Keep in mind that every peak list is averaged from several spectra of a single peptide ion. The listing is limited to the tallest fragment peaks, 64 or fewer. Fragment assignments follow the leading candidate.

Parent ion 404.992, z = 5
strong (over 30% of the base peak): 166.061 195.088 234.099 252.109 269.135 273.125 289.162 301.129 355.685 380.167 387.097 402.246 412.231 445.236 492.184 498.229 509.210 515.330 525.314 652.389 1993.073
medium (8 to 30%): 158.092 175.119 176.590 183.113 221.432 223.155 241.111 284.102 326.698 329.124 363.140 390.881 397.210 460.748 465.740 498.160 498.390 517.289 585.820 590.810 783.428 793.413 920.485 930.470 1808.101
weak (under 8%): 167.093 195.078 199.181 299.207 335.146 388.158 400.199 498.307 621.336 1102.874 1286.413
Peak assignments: 158.092: y1-NH3, 167.093: a2, 175.119: y1, 195.088: b2, 234.099: b3-H2O, 252.109: b3, 289.162: y3, 326.698: y6 2+, 363.140: b4-NH3, 380.167: b4, 390.881: y10 3+, 402.246: y4, 460.748: y8 2+, 492.184: b5-NH3, 498.307: y5-NH3, 509.210: b5, 515.330: y5, 517.289: y9 2+, 585.820: y10 2+, 652.389: y6, 783.428: y7, 920.485: y8
Match: HGGQEVY[Phospho]HIHMHLLGGR [firm, 99%]
Calculated monoisotopic mass: 2019.9251 Da | Share of listed intensity explained: 52% | Backbone bonds with an ion: 13 of 16 | Source protein: Purine nucleoside phosphoramidase (hinT, P0ACE7) | Stretches of unproven order: H1-G2, V6-Y7

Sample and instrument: The sample was sourced from Escherichia coli. Fragmentation method: HCD.